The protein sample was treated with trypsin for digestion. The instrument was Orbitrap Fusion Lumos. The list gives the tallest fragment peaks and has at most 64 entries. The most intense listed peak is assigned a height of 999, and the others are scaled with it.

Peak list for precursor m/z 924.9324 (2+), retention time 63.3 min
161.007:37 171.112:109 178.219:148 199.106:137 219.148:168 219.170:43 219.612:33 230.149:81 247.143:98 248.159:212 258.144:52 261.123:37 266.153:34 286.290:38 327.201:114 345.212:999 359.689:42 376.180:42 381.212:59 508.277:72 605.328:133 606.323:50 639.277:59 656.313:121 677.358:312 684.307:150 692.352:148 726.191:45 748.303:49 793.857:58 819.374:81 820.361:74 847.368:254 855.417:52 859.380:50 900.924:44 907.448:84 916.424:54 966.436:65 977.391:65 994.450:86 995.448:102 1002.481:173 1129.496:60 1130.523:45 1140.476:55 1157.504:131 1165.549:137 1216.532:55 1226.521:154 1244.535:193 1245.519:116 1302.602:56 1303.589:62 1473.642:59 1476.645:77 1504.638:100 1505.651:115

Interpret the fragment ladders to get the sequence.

For the precursor at m/z 924.9324 in charge state 2+, the neutral mass is 1847.850 Da.

y ladder as read from the C-terminus, with water plus a proton (19.018) as the base:
y2 248.159: +229.141 = possibly K + T
y3 345.212: +97.053 = P
y4 508.277: +163.065 = Y
y5 605.328: +97.051 = P
y6 692.352: +87.024 = S
y7 855.417: +163.065 = Y
y8 1002.481: +147.064 = F
y9 1165.549: +163.068 = Y
y10 1302.602: +137.053 = H
Gap from the last y ion to MH+: 546.26 = an unassigned stretch

Beginning at a proton (1.007), read the b ions from the N-terminus:
b2 247.143: +246.136 = possibly F + V
b3 376.180: +129.037 = E
b(n) 684.307: +308.127 = an unassigned stretch
b(n) 847.368: +163.061 = Y
b(n) 994.450: +147.082 = F
b(n) 1157.504: +163.054 = Y
b(n) 1244.535: +87.031 = S
b(n) 1504.638: +260.103 = possibly E + M, or L/I + M(+15.99), or P + Y
Last b -> MH+ - H2O (whole peptide): 326.21 = an unassigned stretch

Given the precursor mass, the b ion at 376.180 and the y ion at 1302.602 break bonds that are 171.08 apart: possibly G + N

These steps get as far as [246.136]E[171.08]HYFYSPYP[229.141], leaving the gaps open.

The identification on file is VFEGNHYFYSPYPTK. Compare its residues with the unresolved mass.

246.136 Da is VF, whose residues add up to 246.137.
171.08 Da is GN, whose residues add up to 171.064.
229.141 Da is TK, whose residues add up to 229.143.
Whole peptide: calculated 1847.852 Da, measured 1847.850.

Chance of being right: 99%
Peaks accounted for:
y3	345.212
b7	847.368
y2	248.159
b10	1244.535
y8	1002.481
a2	219.148
b10-H2O	1226.521
b6	684.307
y6	692.352
PT internal	199.106
y9	1165.549
y5	605.328
b9	1157.504
a6	656.313
b12+i	1505.651
y3-H2O	327.201
PT-CO internal	171.112
b8+i	995.448
b12	1504.638
b2	247.143
b8	994.450
a7	819.374
y2-H2O	230.149
a12	1476.645
y4	508.277
a8	966.436
b8-NH3	977.391
a9	1129.496
y10	1302.602
a10	1216.532
b9-NH3	1140.476
precursor-NH3^2	916.424
y7	855.417
b3	376.180
PY internal	261.123